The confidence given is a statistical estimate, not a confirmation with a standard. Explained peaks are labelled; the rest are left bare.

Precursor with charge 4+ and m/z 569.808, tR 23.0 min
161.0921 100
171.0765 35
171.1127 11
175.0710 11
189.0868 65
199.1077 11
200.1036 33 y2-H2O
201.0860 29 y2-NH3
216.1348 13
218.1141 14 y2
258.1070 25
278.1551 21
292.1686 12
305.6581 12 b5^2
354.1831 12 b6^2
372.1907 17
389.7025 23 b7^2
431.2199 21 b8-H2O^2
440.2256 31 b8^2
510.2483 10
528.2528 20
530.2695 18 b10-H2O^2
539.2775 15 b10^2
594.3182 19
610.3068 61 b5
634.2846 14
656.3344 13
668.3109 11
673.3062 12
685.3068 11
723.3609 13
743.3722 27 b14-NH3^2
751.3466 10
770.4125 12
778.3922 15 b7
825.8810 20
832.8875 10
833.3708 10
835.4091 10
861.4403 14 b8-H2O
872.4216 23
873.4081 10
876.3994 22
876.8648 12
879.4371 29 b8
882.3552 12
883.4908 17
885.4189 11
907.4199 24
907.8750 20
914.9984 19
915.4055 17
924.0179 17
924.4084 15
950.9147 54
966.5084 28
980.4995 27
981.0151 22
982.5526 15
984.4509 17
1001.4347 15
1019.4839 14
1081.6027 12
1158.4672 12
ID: TRHSQPATPTPLQSRTSIVQA
How sure: fairly confident, 90%
Could also be: none
Elemental formula: C96H162N32O32 | Monoisotopic mass: 2275.2033 Da | From protein: PDZ and LIM domain protein 7 (PDLIM7, Q9NR12) | Precursor neutral mass: 2275.203 Da | Order not shown by the fragments: T1-Q5, P9-T10, P11-V19, Q20-A21

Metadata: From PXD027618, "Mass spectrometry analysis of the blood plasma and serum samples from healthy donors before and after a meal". Sample origin: Homo sapiens. Conditions of this sample: material: blood serum; clinical group: healthy; extract: endogenous peptides (below 10 kDa ultrafiltrate, C18 desalted). The spectra come from peptides that were not subjected to protease digestion. For these measurements the instrument was Q Exactive HF.